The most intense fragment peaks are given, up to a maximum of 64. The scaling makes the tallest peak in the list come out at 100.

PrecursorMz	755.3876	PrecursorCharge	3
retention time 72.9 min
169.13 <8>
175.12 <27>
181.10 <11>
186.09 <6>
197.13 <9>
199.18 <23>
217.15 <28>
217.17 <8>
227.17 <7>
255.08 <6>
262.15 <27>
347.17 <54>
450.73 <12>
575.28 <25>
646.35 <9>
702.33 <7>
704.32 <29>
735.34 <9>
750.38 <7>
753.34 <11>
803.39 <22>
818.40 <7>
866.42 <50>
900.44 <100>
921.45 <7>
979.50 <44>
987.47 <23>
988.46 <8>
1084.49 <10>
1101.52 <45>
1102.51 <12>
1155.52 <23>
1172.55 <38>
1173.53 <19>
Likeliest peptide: YKADSSTILIANSPVELN[Deamidated]GDR 98%
PTMs: deamidation on N18
Calculated monoisotopic mass: 2263.1332 Da
Precursor mass error: +3.4 ppm
Matched intensity: 78%
Backbone bonds with an ion: 12 of 20
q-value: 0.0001
Source protein: 5'-nucleotidase C-terminal domain-containing protein (IGS65_002255, A0AAX1K3E7)
Protein positions: 399-419
Protein's organism: Streptococcus mutans
Precursor neutral mass: 2263.141 Da
Peaks accounted for: 175.12 is y1; 347.17 is y3; 575.28 is y5; 704.32 is y6; 803.39 is y7; 900.44 is y8; 450.73 is y8++; 987.47 is y9; 1101.52 is y10; 1172.55 is y11; 753.34 is b7; 866.42 is b8; 979.50 is b9; 1084.49 is y10-NH3; 1155.52 is y11-NH3; 735.34 is b7-H2O; 169.13 is internal-PV-CO; 186.09 is internal-AN; 197.13 is internal-PV; 199.18 is internal-IL-CO; 227.17 is internal-IL

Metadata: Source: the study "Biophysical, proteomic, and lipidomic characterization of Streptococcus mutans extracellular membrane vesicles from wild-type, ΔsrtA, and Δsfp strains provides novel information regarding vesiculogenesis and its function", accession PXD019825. Source species: Streptococcus mutans serotype C. Experimental condition: material: cytoplasmic membrane; medium: Terleckyj defined medium; genotype: sfp deletion. Protease used: trypsin. MS/MS acquired on Q Exactive HF.